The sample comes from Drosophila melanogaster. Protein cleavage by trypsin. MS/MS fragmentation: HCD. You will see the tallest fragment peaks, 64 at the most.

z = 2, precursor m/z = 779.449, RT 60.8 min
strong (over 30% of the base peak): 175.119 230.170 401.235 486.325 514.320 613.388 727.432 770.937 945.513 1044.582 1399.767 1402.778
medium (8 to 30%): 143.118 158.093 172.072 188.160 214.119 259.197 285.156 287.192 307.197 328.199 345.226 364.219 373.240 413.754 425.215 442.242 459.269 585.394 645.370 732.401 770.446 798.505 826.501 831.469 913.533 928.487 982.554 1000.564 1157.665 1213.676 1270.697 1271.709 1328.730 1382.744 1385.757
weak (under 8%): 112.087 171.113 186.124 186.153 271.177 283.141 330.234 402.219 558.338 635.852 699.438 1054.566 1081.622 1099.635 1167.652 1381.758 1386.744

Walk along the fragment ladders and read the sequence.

The 2+ precursor at m/z 779.449 corresponds to a neutral mass of 1556.883 Da.

Reading the y ions from the C-terminus, with water plus a proton (19.018) as the start:
y1 175.119: +156.101 = R
y3 345.226: +170.107 = maybe A + V, or G + L/I; order not shown
y4 459.269: +114.043 = N
y5 558.338: +99.069 = V
y6 645.370: +87.032 = S
y7 732.401: +87.031 = S
y8 831.469: +99.068 = V
y9 945.513: +114.044 = N
y10 1044.582: +99.069 = V
y11 1157.665: +113.083 = L/I
y12 1271.709: +114.044 = N
Last y ion to whole peptide (MH+): 286.18 = G with the terminal +229.16

b ions: N-terminus first, starting mass one proton (1.007):
b1 287.192: +286.185 = G with the terminal +229.16
b2 401.235: +114.043 = N
b3 514.320: +113.085 = L/I
b4 613.388: +99.068 = V
b5 727.432: +114.044 = N
b6 826.501: +99.069 = V
b7 913.533: +87.032 = S
b8 1000.564: +87.031 = S
b9 1099.635: +99.071 = V
b10 1213.676: +114.041 = N
b11 1270.697: +57.021 = G
Gap between the last b ion and the whole peptide (MH+, less water): 269.18 = maybe L/I + R; order not shown

Between the cleavages of b 1270.697 and y 175.119, by the precursor mass: 113.08 = L/I

[+229.1629]-GNIVNVSSVNGIR, calculated mass 1556.884 Da, is the peptide that was matched. These steps cannot tell L from I.

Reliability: firm
Ion assignments:
175.119,y1 +R
345.226,y3 +GI
459.269,y4 +N
558.338,y5 +V
645.370,y6 +S
732.401,y7 +S
831.469,y8 +V
945.513,y9 +N
1044.582,y10 +V
1157.665,y11 +I
1271.709,y12 +N
287.192,b1 +[+229.1629]-G
401.235,b2 +N
514.320,b3 +I
613.388,b4 +V
727.432,b5 +N
826.501,b6 +V
913.533,b7 +S
1000.564,b8 +S
1099.635,b9 +V
1213.676,b10 +N
1270.697,b11 +G
158.093,y1-NH3
271.177,y2-NH3
328.199,y3-NH3
442.242,y4-NH3
928.487,y9-NH3
982.554,b8-H2O
1081.622,b9-H2O
259.197,a1
373.240,a2
486.325,a3
585.394,a4
699.438,a5
798.505,a6
770.446,p-H2O++
770.937,p-NH3++
143.118,internal GI-CO
171.113,internal GI
172.072,internal NG
186.124,internal VN-CO
214.119,internal VN
285.156,internal NGI
112.087,Imm-R-NH3
230.170,whole tag